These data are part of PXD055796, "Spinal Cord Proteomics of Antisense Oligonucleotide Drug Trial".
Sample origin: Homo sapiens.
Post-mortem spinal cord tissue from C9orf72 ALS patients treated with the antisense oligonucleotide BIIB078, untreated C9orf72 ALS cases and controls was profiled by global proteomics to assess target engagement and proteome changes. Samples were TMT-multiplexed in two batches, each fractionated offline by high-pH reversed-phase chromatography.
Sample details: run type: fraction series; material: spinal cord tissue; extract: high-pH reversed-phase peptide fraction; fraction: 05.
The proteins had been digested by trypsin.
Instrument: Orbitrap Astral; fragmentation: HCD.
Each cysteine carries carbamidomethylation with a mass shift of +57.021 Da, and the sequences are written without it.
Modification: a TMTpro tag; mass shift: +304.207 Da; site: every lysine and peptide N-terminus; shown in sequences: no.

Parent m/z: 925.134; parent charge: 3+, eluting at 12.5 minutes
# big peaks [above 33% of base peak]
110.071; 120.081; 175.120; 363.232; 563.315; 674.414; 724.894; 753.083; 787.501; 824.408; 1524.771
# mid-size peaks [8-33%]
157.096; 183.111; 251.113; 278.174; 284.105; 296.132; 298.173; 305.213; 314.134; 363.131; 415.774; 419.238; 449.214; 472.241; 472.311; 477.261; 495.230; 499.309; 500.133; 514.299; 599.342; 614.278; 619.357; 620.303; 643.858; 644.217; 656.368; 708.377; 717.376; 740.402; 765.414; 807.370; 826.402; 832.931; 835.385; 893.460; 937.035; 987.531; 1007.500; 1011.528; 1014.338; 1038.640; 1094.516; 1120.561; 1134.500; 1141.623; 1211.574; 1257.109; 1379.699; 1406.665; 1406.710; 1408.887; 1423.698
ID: LQQLFNHTM[Oxidation]FVLEQEEYQR
Estimated confidence: 90%
Alternatives: none
Modified residues: oxidation on M9 | Explained intensity: 29% | Backbone bonds with an ion: 6 of 18 | Source protein: Myosin-14 (MYH14, Q7Z406) | Position in protein: 502-520 | Protein's organism: Homo sapiens
Labelled peaks:
110.071,imm H
120.081,imm F
175.120,y_1
305.213,cleaved tag
449.214,y_3-17
495.230,internal TM[Oxidation]FV
643.858,b_8^2
674.414,b_3
708.377,b_9-18^2
717.376,b_9^2
787.501,b_4
1094.516,y_8